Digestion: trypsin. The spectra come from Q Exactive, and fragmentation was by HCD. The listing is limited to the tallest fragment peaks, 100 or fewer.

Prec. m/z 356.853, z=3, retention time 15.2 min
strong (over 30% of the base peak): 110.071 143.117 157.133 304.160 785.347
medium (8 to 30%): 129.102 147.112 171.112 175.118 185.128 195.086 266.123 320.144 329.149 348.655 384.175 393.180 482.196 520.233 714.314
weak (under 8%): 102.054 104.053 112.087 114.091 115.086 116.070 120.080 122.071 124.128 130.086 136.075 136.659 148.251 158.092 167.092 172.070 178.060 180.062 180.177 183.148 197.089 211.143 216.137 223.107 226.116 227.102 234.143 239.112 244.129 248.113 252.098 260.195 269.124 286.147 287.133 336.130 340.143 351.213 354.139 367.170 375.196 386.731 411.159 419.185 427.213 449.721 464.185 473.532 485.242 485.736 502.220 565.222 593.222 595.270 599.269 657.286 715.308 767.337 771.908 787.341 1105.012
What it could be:
1) VAIAGHTDER (0.99)
Mods: none; Explained intensity: 78%; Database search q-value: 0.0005; Measured neutral mass: 1067.537 Da; Residues the ladder does not order: none
Ion assignments: 175.118: y1, 304.160: y2, 419.185: y3, 520.233: y4, 657.286: y5, 329.149: y5²⁺, 714.314: y6, 785.347: y7, 393.180: y7²⁺, 449.721: y8²⁺, 485.242: y9²⁺, 171.112: b2, 158.092: y1-NH3, 286.147: y2-H2O, 287.133: y2-NH3, 502.220: y4-H2O, 320.144: y5-H2O²⁺, 348.655: y6-H2O²⁺, 767.337: y7-H2O, 384.175: y7-H2O²⁺, 143.117: a2, 157.133: internal AI-CO, 167.092: internal GH-CO, 185.128: internal AI, 195.086: internal GH, 239.112: internal HT, 266.123: internal AGH, 336.130: internal HTD-H2O, 354.139: internal HTD, 367.170: internal AGHT, 411.159: internal GHTD, 102.054: imm E, 110.071: imm H, 112.087: imm R-NH3